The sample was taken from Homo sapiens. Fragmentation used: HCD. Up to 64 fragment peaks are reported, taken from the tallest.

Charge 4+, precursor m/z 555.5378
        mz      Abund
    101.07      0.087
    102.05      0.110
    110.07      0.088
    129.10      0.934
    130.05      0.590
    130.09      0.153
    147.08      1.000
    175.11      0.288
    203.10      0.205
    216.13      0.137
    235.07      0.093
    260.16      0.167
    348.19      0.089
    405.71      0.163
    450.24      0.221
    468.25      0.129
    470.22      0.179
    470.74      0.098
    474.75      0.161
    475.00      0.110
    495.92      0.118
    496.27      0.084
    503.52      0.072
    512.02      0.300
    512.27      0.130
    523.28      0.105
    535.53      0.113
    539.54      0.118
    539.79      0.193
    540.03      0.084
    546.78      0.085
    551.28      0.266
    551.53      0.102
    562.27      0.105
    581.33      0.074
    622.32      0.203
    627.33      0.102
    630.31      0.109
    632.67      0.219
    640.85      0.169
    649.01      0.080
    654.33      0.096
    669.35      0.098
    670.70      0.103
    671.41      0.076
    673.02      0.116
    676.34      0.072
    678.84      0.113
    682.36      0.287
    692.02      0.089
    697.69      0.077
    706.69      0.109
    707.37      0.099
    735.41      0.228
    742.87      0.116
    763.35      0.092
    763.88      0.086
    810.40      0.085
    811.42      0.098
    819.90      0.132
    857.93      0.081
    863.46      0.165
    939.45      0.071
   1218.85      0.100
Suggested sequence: TTKHLNDETTSKQIKSM(+15.99)LQ (99%)
Precursor mass error: -1.9 ppm; Matched intensity: 59%; Bond coverage: 15 of 18; Order not shown by the fragments: K15-M17
Matched peaks: y1 147.08; y1-NH3 130.05; a2 175.11; precursor-NH3++++ 551.28; y6 735.41; b4-H2O 450.24; b2 203.10; y5 622.32; y9++ 539.79; b8++ 470.22; y11++ 640.85; y2 260.16; y7 863.46; b7++ 405.71; internal SK 216.13; y14++ 819.90; b4 468.25; precursor-CH4SO++++ 539.54; b13++ 742.87; y17+++ 673.02; b12++ 678.84; immonium E 102.05; y16+++ 630.31; y18+++ 706.69; b10-H2O++ 562.27; precursor-NH3++++ iso1 551.53; internal SM(+15.99) 235.07; b6++ 348.19; immonium H 110.07; immonium Q 101.07; b7 810.40; y8++ 496.27; y6-CH4SO 671.41; b5 581.33; b8 939.45